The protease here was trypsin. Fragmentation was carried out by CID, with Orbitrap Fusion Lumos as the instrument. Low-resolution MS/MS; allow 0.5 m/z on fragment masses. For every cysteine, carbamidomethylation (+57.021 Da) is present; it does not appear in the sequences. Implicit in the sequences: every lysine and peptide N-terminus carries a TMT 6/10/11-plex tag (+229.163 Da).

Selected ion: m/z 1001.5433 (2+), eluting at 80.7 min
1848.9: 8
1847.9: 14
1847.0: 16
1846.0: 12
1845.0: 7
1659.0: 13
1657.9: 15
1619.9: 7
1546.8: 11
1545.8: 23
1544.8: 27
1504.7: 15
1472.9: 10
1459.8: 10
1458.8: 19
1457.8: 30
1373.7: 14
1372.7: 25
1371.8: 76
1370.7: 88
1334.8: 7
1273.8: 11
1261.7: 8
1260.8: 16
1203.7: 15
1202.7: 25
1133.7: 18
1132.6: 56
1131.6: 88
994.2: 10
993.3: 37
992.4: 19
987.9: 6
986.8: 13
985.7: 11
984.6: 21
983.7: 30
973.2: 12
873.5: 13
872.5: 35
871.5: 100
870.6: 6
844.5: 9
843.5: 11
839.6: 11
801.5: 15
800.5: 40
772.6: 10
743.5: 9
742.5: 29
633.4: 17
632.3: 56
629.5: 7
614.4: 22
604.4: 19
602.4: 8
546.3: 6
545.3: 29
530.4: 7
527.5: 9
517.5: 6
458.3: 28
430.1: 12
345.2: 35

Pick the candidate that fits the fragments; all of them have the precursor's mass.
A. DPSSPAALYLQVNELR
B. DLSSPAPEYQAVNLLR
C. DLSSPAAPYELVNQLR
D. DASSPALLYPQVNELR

C. The matched b and y ions number 6 for A, 13 for B, 21 for C and 6 for D.

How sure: 0.99
Assigned peaks:
m/z 530.4: y4
m/z 629.5: y5
m/z 742.5: y6
m/z 1131.6: y9
m/z 1202.7: y10
m/z 1273.8: y11
m/z 1370.7: y12
m/z 1457.8: y13
m/z 1544.8: y14
m/z 1657.9: y15
m/z 345.2: b1
m/z 458.3: b2
m/z 545.3: b3
m/z 632.3: b4
m/z 800.5: b6
m/z 1472.9: b12
m/z 527.5: b3-18
m/z 614.4: b4-18
m/z 517.5: a3
m/z 604.4: a4
m/z 843.5: a7
m/z 871.5: y7 or b7
m/z 992.4: parent-18(2+)
m/z 546.3: b3 M+1
m/z 633.4: b4 M+1
m/z 743.5: y6 M+1
m/z 801.5: b6 M+1
m/z 1132.6: y9 M+1
m/z 1203.7: y10 M+1
m/z 1371.8: y12 M+1
m/z 1458.8: y13 M+1
m/z 1545.8: y14 M+1
m/z 1659.0: y15 M+1